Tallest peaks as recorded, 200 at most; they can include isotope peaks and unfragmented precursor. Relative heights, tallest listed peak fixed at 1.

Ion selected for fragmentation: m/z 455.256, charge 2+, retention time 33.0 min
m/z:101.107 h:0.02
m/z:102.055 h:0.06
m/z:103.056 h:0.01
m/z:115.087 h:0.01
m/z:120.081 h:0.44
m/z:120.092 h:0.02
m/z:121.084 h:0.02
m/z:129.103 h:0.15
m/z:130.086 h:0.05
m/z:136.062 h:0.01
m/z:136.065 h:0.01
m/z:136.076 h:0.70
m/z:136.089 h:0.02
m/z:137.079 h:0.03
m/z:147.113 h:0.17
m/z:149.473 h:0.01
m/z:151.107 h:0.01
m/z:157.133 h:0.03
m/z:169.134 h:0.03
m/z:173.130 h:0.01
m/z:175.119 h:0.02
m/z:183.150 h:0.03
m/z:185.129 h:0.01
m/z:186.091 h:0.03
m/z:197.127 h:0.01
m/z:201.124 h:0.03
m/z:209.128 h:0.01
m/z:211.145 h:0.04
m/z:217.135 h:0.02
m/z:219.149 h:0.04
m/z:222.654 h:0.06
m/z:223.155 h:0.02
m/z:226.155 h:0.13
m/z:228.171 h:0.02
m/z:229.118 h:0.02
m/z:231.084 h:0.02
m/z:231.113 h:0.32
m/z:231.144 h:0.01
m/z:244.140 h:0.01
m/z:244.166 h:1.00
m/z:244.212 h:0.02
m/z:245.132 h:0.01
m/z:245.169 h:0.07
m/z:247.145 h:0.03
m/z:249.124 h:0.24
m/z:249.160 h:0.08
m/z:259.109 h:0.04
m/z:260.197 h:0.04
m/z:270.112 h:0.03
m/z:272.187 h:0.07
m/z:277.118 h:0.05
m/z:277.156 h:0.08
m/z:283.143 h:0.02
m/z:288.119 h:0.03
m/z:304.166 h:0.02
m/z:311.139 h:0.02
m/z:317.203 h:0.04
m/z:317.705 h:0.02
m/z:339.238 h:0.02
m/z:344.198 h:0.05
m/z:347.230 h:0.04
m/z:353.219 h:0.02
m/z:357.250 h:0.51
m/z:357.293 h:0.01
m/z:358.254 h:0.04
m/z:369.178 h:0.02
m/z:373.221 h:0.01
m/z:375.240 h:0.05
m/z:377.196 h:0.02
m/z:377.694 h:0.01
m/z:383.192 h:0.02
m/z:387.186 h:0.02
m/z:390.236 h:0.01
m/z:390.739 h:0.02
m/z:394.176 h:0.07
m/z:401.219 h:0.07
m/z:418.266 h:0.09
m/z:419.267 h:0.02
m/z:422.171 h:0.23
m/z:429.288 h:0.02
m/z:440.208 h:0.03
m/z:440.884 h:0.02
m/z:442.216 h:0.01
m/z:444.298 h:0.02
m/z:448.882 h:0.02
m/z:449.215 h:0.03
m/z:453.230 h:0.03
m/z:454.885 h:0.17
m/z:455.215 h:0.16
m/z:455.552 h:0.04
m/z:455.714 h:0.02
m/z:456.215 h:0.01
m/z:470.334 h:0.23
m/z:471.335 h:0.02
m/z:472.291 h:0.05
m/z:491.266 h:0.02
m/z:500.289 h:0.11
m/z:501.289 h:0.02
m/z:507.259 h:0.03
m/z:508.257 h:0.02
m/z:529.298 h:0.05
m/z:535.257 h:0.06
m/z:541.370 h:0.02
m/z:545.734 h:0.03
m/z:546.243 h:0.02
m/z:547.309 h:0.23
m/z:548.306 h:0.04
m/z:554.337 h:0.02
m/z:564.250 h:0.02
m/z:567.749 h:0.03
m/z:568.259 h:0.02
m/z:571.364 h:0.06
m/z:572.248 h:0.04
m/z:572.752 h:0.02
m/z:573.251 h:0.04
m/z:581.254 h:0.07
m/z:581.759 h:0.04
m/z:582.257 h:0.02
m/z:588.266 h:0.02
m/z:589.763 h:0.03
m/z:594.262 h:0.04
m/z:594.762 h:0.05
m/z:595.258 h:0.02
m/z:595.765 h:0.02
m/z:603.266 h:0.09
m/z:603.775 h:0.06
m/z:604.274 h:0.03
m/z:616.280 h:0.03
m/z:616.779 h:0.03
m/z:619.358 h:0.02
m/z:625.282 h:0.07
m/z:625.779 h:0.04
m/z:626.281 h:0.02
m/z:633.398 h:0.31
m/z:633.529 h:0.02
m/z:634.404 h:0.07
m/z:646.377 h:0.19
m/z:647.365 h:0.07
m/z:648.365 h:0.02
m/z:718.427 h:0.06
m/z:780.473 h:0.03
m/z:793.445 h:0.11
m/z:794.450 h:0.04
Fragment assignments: 147.11 y1, 244.17 y2, 357.25 y3, 470.33 y4, 633.40 y5, 317.20 y5++, 780.47 y6, 390.74 y6++, 277.12 b2, 129.10 y1-H2O, 130.09 y1-NH3, 226.16 y2-H2O, 339.24 y3-H2O, 259.11 b2-H2O, 422.17 b3-H2O, 535.26 b4-H2O, 102.06 a1, 249.12 a2, 183.15 int LP-CO, 211.15 int LP, 249.16 int YL-CO, 277.16 int YL, 283.14 int FY-CO, 311.14 int FY, 101.11 K immonium, 120.08 F immonium, 136.08 Y immonium, 121.08 F immonium isotope, 137.08 Y immonium isotope, 245.17 y2 isotope, 317.71 y5++ isotope, 358.25 y3 isotope, 471.34 y4 isotope, 634.40 y5 isotope
Suggested sequence: EFYLLPK
ID confidence: very likely
PTMs: none | Bonds covered: 6 of 6 | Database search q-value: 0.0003 | From protein: Glycosyl transferase family 39 (Celly_2767, F0RB07) | Location: 445-451 | Protein's organism: Cellulophaga lytica | Residues whose order the peaks leave open: none

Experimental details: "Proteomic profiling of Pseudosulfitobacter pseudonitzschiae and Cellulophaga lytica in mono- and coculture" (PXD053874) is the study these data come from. Species in the dataset: Cellulophaga lytica and Pseudosulfitobacter pseudonitzschiae. Recorded for this sample: material: cells from agar colonies; medium: RMAR agar (1.2% agar). Peptides were produced with trypsin as the protease. Instrument: Orbitrap Exploris 480 (fragmentation by HCD).